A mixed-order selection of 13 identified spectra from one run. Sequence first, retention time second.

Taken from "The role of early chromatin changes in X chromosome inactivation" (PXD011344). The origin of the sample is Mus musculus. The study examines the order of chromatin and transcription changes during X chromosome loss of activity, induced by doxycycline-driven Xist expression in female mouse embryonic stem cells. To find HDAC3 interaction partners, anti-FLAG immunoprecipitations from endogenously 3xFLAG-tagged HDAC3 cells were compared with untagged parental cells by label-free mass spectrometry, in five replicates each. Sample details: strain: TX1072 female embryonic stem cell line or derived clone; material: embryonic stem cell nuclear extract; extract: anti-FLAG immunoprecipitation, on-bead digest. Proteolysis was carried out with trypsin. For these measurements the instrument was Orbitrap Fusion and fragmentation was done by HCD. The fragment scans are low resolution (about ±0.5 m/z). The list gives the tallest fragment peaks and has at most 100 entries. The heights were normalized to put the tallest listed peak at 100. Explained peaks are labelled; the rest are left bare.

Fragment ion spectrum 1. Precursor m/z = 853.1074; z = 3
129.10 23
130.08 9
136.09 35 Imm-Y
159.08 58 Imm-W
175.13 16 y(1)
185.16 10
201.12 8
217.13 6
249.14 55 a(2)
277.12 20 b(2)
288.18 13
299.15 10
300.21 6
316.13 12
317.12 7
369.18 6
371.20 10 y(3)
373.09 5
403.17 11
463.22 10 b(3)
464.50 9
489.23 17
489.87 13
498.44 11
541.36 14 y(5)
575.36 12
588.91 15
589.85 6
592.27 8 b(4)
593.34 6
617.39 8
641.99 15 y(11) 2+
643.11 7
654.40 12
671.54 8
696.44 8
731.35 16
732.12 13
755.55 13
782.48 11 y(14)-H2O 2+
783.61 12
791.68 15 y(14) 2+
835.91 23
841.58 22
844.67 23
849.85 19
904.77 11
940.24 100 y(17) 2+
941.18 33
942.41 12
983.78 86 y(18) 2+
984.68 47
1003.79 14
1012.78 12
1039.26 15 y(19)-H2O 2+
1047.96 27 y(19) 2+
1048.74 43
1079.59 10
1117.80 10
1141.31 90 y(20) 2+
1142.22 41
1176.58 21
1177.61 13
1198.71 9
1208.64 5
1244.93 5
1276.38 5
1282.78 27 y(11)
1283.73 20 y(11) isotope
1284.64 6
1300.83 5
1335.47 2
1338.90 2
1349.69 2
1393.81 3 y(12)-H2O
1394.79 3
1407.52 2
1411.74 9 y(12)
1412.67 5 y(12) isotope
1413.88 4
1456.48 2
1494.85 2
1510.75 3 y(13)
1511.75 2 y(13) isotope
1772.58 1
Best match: YLWESPSLAVEPWKNSEGIPVR
Match probability: 99%
Elution time: 81.3 minutes

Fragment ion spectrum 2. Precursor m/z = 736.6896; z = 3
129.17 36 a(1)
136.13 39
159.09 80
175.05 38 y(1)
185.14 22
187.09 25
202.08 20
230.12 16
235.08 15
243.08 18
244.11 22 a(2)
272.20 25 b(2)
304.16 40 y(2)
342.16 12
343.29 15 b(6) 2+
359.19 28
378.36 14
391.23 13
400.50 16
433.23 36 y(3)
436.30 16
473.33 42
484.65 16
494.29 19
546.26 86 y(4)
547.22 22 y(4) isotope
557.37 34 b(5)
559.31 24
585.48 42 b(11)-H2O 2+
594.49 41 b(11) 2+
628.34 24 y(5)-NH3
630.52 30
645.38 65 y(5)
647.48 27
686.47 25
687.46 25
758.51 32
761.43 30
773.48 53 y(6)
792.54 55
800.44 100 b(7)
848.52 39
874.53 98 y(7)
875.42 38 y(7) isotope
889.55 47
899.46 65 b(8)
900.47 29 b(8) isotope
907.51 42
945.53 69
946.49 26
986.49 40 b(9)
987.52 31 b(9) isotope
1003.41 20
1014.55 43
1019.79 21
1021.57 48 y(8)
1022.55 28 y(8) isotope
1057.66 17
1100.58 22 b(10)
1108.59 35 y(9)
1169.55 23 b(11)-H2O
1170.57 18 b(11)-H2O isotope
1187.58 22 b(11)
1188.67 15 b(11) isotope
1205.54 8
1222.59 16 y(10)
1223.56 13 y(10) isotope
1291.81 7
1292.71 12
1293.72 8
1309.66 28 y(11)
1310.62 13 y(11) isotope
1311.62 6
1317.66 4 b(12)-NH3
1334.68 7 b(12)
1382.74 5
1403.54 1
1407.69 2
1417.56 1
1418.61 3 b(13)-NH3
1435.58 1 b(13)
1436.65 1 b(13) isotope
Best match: RDLGDQDVSNSFTQVLEER
Match probability: 99%
Elution time: 61.2 minutes

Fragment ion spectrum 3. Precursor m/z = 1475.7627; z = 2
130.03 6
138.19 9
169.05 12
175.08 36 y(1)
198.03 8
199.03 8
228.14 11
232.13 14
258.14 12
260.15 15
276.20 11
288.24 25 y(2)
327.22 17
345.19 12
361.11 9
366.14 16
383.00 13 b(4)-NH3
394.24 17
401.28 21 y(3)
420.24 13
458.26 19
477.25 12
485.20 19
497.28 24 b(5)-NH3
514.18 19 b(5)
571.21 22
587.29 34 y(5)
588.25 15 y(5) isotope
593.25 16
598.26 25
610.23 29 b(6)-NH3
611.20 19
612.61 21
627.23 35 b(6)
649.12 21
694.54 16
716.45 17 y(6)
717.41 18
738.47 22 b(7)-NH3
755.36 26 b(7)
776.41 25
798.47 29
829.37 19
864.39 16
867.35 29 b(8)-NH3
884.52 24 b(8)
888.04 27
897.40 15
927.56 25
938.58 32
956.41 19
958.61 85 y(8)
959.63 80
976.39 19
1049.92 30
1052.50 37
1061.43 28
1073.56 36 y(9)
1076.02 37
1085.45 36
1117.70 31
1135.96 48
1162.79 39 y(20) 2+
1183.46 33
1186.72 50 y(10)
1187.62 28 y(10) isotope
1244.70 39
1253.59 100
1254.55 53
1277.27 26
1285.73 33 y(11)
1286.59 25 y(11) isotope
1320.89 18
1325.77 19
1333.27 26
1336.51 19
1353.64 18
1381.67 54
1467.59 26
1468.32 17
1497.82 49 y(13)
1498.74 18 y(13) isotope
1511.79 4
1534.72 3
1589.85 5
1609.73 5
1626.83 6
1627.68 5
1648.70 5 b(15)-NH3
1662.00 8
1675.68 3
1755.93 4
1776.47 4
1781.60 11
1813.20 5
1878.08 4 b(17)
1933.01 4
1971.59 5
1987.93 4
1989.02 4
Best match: NGDINLQEAEIQQPDVLDNKESVILR
Match probability: 99%
Elution time: 72.5 minutes

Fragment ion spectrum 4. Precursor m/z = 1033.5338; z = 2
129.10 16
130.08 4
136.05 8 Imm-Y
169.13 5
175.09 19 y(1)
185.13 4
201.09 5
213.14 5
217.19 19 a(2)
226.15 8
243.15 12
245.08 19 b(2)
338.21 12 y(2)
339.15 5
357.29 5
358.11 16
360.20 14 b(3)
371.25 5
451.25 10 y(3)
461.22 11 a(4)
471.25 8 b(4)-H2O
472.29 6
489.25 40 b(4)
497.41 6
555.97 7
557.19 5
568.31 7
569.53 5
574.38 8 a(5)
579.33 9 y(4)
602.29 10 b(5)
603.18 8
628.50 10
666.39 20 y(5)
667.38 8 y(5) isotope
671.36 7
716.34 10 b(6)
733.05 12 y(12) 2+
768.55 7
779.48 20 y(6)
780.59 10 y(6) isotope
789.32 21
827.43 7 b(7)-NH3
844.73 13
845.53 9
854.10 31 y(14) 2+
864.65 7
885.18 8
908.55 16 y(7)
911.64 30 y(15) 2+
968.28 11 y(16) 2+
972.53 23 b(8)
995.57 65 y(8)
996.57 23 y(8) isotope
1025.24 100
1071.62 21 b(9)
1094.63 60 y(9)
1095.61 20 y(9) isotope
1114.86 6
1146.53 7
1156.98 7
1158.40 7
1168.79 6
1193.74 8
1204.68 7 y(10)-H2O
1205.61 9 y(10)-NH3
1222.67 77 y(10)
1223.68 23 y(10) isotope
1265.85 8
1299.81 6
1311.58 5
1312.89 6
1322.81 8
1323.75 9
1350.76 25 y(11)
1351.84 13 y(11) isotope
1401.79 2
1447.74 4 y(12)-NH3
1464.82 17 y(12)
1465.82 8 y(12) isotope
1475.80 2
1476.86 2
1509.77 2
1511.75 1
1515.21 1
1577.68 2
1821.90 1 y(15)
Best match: MIDELNKQVSELSQLYR
Match probability: 99%
Elution time: 71.8 minutes

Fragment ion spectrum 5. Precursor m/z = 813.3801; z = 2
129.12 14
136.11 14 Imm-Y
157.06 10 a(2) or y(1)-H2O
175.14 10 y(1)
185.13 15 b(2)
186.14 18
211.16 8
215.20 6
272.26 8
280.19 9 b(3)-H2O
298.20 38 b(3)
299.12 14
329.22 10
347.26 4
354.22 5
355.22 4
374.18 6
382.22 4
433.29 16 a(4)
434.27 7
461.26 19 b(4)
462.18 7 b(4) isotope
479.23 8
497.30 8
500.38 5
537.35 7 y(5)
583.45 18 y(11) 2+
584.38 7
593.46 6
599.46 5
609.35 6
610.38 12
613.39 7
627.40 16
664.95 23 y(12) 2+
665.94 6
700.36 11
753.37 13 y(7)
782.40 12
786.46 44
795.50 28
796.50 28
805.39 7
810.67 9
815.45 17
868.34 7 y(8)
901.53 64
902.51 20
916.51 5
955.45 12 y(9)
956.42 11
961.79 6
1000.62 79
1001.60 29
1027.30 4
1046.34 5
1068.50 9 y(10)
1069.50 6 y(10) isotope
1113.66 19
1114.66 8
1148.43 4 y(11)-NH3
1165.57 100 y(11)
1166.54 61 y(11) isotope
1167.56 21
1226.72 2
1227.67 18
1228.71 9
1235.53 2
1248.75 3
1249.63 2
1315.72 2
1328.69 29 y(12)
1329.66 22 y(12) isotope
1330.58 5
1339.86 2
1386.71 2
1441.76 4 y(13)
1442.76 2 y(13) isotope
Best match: SPIYPLSDSETSACR
Match probability: 99%
Elution time: 43.3 minutes

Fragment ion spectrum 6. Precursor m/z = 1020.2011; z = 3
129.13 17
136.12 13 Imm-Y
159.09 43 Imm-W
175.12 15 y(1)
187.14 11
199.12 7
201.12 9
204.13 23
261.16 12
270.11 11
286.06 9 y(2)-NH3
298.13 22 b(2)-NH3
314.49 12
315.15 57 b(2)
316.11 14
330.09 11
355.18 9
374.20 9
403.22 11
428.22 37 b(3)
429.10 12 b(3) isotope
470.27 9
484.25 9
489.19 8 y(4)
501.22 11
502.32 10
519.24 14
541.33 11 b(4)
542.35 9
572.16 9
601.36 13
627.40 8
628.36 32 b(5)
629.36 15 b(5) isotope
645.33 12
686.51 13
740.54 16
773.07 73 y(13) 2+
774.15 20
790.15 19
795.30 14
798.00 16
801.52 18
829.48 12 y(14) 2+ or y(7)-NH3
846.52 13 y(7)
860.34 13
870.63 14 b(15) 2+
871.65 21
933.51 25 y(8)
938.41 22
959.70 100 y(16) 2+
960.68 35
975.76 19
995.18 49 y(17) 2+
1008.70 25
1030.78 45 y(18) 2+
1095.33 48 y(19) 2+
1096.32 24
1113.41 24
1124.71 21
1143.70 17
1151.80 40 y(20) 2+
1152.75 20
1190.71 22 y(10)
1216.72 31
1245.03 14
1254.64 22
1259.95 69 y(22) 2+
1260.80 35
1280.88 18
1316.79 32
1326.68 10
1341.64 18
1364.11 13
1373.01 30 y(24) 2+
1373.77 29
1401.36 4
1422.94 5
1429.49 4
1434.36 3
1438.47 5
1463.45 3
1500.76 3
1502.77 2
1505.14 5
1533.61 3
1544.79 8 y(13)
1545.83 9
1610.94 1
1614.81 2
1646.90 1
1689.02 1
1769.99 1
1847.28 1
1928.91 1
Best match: WQLLSELEAAPYLPQEEKSPLFSVQR
Match probability: 99%
Elution time: 100.5 minutes

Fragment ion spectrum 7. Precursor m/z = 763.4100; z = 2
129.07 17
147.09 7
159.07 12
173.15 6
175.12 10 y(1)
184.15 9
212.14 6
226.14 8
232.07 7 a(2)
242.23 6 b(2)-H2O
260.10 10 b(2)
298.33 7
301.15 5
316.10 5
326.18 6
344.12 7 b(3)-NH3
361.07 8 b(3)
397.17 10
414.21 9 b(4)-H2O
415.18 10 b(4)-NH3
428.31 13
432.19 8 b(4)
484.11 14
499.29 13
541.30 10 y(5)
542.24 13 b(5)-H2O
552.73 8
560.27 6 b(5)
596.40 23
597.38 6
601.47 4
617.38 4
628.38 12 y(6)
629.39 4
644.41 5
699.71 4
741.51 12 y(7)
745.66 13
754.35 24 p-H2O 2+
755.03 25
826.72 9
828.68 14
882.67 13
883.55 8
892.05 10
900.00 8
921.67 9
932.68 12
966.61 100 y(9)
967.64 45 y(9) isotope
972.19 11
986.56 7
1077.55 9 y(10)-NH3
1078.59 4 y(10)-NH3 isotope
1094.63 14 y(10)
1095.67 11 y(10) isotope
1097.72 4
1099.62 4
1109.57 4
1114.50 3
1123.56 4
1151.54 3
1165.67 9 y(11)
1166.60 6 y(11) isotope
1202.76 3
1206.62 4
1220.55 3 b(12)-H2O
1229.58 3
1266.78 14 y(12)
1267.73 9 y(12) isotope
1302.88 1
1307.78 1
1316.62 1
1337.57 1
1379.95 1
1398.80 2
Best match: QMTAQPQLSGPVIR
Match probability: 99%
Elution time: 42.1 minutes

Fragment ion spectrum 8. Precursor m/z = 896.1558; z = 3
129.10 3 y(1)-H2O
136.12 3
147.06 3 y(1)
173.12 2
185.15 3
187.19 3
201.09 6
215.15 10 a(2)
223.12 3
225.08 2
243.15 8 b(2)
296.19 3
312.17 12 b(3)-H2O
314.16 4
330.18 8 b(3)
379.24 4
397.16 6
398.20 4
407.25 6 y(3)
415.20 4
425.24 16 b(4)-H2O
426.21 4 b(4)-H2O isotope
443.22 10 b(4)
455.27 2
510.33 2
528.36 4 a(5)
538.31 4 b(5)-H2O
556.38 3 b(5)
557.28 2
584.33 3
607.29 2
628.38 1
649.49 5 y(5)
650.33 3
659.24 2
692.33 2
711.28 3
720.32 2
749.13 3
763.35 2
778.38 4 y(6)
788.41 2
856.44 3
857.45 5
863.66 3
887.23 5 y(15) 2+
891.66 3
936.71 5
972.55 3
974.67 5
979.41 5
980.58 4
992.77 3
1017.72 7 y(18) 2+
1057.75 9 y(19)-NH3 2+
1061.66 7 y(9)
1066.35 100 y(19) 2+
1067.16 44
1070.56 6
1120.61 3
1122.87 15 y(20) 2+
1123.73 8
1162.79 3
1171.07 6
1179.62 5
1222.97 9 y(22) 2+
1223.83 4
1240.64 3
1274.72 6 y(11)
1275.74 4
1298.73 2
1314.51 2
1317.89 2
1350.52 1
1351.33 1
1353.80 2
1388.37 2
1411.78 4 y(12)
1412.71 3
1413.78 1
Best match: ELSLLPSSSTFLHNVGLLENQFIK
Match probability: 99%
Elution time: 109.7 minutes

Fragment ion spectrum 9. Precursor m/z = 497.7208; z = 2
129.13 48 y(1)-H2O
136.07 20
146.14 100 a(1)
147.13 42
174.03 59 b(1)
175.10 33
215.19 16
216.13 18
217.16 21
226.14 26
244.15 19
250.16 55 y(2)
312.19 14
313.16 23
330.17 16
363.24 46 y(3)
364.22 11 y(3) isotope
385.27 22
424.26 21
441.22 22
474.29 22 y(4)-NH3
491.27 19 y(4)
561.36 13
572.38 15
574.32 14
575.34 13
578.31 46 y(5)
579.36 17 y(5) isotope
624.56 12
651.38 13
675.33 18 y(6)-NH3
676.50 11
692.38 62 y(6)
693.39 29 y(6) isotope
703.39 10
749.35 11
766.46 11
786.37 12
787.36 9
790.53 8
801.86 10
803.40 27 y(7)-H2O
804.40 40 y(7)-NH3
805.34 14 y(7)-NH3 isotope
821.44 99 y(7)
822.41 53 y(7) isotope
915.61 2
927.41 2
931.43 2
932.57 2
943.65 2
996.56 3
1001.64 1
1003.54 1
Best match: [+42.0106]-MENSQLCK
Match probability: 99%
Elution time: 34.7 minutes

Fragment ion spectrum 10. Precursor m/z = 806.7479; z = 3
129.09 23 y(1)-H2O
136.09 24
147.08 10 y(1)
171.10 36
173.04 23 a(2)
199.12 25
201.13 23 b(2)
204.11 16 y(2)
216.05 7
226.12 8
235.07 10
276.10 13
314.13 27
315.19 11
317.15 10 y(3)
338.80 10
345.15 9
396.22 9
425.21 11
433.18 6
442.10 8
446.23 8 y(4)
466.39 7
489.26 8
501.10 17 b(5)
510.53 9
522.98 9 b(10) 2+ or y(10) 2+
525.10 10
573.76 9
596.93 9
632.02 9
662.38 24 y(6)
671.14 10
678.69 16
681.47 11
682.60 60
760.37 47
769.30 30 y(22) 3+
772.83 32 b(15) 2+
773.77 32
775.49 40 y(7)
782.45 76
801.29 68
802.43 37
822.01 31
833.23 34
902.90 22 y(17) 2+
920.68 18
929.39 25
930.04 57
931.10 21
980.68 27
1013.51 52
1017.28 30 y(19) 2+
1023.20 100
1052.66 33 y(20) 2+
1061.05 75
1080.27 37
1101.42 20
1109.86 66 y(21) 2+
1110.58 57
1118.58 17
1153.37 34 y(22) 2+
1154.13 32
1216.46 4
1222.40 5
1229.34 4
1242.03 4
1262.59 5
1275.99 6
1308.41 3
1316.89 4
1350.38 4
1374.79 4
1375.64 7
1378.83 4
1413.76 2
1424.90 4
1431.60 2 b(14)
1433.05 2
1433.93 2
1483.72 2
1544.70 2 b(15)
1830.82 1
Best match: LSNADIHGVHSENGLVLSEELGK
Match probability: 99%
Elution time: 43.6 minutes

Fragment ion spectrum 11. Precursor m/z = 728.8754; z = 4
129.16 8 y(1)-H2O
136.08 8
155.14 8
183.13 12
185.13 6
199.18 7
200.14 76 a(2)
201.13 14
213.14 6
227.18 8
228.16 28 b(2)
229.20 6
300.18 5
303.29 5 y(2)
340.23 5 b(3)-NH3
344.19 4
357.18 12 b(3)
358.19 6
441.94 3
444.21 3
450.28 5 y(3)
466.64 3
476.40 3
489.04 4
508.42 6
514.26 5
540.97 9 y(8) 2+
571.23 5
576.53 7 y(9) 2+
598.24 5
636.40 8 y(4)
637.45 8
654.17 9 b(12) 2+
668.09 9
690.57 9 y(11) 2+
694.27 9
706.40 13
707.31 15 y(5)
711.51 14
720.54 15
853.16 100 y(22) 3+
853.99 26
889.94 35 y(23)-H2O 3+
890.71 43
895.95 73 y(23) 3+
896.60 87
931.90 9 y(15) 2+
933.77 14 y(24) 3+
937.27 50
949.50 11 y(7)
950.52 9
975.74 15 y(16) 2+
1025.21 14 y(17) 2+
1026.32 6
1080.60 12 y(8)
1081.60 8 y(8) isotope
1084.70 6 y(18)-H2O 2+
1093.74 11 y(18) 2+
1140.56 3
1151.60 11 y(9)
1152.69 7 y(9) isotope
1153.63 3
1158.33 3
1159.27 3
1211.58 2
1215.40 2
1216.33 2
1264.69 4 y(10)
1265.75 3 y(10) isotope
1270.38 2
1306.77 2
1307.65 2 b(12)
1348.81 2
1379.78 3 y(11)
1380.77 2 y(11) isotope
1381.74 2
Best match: NLEGANQHVSKELLDLAMQNAWFRK
Match probability: 99%
Elution time: 74.2 minutes

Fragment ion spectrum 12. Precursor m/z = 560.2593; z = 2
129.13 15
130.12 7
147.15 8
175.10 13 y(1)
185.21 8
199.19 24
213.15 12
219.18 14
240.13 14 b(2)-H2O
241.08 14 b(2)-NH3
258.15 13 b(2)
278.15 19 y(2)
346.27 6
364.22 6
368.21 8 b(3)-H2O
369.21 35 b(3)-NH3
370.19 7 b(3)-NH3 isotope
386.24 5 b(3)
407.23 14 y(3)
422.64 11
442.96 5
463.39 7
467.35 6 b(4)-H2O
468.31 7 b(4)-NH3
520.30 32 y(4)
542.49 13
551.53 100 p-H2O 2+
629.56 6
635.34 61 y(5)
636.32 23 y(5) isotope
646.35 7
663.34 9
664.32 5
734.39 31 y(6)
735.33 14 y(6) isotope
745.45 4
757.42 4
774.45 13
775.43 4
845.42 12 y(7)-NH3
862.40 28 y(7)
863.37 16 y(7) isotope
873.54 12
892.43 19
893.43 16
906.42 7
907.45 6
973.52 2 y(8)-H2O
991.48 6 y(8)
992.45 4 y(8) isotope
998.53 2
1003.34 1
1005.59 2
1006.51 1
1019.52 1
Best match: QEQVDLECR
Match probability: 99%
Elution time: 20.7 minutes

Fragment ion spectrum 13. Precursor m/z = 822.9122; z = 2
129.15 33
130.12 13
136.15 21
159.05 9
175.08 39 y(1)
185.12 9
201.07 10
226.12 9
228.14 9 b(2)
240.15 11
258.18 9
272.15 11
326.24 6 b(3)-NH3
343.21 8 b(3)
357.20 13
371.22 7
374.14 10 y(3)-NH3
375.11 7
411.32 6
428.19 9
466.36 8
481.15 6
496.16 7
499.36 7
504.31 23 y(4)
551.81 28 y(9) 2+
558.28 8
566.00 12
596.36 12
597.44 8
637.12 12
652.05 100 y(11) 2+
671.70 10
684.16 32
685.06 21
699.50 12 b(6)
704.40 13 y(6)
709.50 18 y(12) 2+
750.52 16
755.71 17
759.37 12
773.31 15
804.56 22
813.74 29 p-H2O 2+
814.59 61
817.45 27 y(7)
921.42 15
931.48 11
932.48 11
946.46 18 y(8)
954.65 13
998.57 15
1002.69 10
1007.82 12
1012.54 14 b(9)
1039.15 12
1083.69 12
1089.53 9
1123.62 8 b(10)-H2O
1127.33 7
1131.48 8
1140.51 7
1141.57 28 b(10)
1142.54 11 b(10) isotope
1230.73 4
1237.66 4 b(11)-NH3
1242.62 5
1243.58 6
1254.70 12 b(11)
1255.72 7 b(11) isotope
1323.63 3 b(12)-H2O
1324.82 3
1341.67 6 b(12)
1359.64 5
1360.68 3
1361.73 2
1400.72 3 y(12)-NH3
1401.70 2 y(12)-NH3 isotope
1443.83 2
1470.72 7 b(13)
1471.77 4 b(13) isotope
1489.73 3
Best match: LNDAERELAEISER
Match probability: 99%
Elution time: 41.0 minutes